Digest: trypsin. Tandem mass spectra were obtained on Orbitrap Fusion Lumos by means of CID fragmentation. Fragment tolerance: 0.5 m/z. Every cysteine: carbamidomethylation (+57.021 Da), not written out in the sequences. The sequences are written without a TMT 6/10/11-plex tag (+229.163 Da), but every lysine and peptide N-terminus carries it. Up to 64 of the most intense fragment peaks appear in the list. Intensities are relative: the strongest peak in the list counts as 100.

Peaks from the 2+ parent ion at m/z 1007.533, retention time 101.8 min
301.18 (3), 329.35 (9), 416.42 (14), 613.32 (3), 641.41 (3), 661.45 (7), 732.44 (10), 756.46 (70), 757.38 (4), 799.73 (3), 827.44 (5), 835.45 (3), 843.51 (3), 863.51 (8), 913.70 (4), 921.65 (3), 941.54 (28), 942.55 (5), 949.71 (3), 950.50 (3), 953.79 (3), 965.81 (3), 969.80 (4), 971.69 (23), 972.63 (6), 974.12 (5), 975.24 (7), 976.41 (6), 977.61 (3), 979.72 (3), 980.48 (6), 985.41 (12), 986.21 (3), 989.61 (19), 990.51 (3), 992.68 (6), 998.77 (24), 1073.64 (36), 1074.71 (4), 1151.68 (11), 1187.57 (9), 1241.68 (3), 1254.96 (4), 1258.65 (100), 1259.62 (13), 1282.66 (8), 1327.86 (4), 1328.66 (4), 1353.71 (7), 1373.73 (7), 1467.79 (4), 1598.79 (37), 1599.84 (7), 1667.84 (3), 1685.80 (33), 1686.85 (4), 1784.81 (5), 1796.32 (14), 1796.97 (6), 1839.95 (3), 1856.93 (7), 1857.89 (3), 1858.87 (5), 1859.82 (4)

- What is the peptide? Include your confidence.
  {"VSPQDANPLMANGTLTR": "99%"}

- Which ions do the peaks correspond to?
  a1 at 301.18 | b1 at 329.35 | b2 at 416.42 | b4 at 641.41 | y6 at 661.45 | y7 at 732.44 | b5 at 756.46 | b5 M+1 at 757.38 | b6 at 827.44 | y16++ at 843.51 | y8 at 863.51 | b7 at 941.54 | b7 M+1 at 942.55 | prec-H2O++ at 998.77 | y10 at 1073.64 | y10 M+1 at 1074.71 | b9 at 1151.68 | y11 at 1187.57 | y12-NH3 at 1241.68 | y12 at 1258.65 | y12 M+1 at 1259.62 | b10 at 1282.66 | b11 at 1353.71 | y13 at 1373.73 | b12 at 1467.79 | y15 at 1598.79 | y15 M+1 at 1599.84 | y16-H2O at 1667.84 | y16 at 1685.80 | y16 M+1 at 1686.85 | b16 at 1839.95

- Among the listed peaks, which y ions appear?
  y6, y7, y8, y10, y11, y12, y13, y15 and y16.

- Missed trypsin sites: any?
  Missed cleavages: none.

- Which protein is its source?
  Catenin delta-1 (CTNND1, O60716), residues 46 to 62.